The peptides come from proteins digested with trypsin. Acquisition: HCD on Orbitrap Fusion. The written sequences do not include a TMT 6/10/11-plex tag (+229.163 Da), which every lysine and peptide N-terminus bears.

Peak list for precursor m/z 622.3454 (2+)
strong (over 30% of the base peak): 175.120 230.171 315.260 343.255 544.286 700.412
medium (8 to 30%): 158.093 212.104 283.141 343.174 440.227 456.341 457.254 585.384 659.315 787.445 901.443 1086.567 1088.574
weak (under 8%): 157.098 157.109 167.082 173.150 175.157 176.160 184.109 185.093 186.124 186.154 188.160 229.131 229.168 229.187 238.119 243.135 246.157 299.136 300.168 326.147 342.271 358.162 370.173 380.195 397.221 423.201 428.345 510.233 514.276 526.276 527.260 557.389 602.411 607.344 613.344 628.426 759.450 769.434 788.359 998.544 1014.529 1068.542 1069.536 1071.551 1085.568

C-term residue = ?
Arginine, R.

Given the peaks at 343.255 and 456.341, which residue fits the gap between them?
The observed gap, 113.086, agrees with the residue mass of leucine or isoleucine (L/I), 113.084.

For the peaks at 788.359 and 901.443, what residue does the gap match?
The separation is 113.084, consistent with leucine or isoleucine (L/I) at residue mass 113.084.

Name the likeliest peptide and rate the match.
1. ILEDSPNAR (very strong)

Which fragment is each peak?
157.098 SP-28 internal | 157.109 y1-18 | 158.093 y1-17 | 167.082 SP-18 internal | 175.120 y1 | 184.109 PN-28 internal | 185.093 SP internal | 212.104 PN internal | 229.131 y4(2+) | 230.171 tag ion | 243.135 LE internal | 246.157 y2 | 283.141 PNA internal | 299.136 SPN internal | 315.260 a1 | 343.174 y3-17 | 343.255 b1 | 358.162 LED internal | 370.173 SPNA internal | 428.345 a2 | 440.227 y4-17 | 456.341 b2 | 457.254 y4 | 526.276 y5-18 | 527.260 y5-17 | 544.286 y5 | 557.389 a3 | 585.384 b3 | 613.344 prec-18(2+) | 659.315 y6 | 700.412 b4 | 759.450 a5 | 769.434 b5-18 | 787.445 b5 | 788.359 y7 | 901.443 y8 | 998.544 b7

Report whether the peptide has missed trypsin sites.
Zero.

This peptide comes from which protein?
Glutamine synthetase 2 cytoplasmic (Gs2, P20478), residues 5 to 13; number of other genes with the same peptide: 1.

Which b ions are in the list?
b1, b2, b3, b4, b5 and b7.

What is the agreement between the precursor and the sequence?
Compared with the calculated m/z (622.3458), the error amounts to -0.7 ppm.